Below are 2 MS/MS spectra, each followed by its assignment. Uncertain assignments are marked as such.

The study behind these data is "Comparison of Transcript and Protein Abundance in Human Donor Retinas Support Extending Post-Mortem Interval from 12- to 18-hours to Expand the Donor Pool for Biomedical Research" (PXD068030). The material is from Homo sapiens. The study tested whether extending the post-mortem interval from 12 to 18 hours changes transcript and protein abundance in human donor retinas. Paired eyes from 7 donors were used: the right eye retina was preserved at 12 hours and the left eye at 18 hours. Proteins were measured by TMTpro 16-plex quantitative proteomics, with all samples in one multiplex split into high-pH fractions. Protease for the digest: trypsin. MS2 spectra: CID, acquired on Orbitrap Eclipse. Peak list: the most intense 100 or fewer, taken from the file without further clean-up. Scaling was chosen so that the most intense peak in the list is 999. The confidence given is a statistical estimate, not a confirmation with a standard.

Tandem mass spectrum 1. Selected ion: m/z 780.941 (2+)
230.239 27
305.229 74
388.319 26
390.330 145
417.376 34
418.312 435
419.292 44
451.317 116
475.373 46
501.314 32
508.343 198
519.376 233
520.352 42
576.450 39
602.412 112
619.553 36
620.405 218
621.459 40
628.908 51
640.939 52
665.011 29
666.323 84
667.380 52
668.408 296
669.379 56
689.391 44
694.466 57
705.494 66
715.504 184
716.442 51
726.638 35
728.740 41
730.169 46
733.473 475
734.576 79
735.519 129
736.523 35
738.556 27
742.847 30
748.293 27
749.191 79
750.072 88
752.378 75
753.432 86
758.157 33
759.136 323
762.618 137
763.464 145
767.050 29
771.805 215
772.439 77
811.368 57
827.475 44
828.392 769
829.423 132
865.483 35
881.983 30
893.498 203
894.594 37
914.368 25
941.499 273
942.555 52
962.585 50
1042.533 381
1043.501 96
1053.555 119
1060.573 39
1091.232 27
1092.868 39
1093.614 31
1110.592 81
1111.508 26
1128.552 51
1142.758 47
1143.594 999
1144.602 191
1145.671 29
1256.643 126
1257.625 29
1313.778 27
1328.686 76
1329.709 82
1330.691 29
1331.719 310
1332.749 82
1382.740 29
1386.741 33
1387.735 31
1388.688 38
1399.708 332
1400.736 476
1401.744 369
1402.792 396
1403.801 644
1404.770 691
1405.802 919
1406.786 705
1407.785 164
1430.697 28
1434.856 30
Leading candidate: (+304.21)-LTTIC(+57.02)C(+57.02)GK(+304.21)
Confidence: confident
PTMs: a TMTpro tag on the N-terminus, carbamidomethylation on C5, carbamidomethylation on C6 and a TMTpro tag on K8; Measured neutral mass: 1559.867 Da
What each peak is: 418.312 (b1+), 451.317 (y1+), 508.343 (y2+), 620.405 (b3+), 705.494 (a4+), 733.473 (b4+), 772.439 (precursor-NH3++), 811.368 (y4-NH3+), 828.392 (y4+), 893.498 (b5+), 941.499 (y5+), 1042.533 (y6+), 1053.555 (b6+), 1110.592 (b7+), 1143.594 (y7+), 1144.602 (y7+ 13C)

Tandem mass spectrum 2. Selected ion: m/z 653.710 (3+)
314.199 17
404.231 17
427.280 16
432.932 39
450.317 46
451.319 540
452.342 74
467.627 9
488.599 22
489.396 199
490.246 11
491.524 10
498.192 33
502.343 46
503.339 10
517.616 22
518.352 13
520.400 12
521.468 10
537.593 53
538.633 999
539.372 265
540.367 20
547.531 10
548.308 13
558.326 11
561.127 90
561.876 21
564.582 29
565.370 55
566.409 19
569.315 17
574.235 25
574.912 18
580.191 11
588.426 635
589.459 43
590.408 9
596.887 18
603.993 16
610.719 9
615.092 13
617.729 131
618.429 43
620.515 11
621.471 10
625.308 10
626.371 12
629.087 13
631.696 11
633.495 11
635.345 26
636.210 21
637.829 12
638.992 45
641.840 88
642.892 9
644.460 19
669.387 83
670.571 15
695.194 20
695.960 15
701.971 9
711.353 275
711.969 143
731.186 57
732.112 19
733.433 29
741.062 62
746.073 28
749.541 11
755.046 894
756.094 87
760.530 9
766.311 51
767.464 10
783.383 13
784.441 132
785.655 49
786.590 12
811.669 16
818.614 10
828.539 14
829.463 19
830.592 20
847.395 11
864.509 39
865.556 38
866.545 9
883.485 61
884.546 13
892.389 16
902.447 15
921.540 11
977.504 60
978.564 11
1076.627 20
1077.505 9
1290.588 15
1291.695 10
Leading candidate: (+304.21)-DTLVMLVVDMSK(+304.21)
Confidence: likely
Measured neutral mass: 1958.108 Da
What each peak is: 451.319 (y1+), 548.308 (y7++), 669.387 (y3+), 733.433 (b4+), 883.485 (y5+), 1076.627 (b7+)